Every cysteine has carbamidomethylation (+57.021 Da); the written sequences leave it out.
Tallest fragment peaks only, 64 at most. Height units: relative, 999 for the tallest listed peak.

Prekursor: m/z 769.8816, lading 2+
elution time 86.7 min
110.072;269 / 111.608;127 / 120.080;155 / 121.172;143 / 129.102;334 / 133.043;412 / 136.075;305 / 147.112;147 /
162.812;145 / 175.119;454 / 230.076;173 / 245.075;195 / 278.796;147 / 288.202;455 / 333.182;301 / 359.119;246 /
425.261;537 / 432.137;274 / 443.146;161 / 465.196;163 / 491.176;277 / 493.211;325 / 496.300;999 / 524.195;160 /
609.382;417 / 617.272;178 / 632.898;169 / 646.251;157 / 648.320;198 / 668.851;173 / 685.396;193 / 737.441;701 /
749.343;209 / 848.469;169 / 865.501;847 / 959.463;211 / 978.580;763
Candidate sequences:
#1 SDNDELQQIAHLR (secure)
Monoisotopic mass: 1537.7485 Da | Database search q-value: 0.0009 | Precursor neutral mass: 1537.749 Da | Residues the ladder does not order: S1-D2, N3-D4
Fragment assignments: 496.300 is y4, 865.501 is y7, 978.580 is y8, 737.441 is y6, 425.261 is y3, 288.202 is y2, 175.119 is y1, 609.382 is y5, 432.137 is b4, 110.072 is imm. H, 359.119 is internal NDE, 245.075 is internal DE, 617.272 is b11-H2O 2+, 230.076 is internal DN, 668.851 is y11 2+, 848.469 is y7-NH3

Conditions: Enzyme: trypsin. Spectra were recorded on Q Exactive using HCD fragmentation.